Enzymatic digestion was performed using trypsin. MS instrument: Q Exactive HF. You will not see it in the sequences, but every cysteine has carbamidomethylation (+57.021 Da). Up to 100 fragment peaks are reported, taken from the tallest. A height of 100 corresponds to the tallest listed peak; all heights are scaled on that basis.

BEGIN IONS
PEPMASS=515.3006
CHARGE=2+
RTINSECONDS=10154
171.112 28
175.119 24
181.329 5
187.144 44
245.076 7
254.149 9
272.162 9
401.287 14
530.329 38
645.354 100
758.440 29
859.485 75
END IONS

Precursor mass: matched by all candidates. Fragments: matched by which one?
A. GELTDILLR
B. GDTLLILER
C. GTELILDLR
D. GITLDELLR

D.

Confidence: 99%
Peak labels: 175.119 -> y1+, 401.287 -> y3+, 530.329 -> y4+, 645.354 -> y5+, 758.440 -> y6+, 859.485 -> y7+, 171.112 -> b2+, 272.162 -> b3+, 254.149 -> b3-H2O+, 245.076 -> int. DE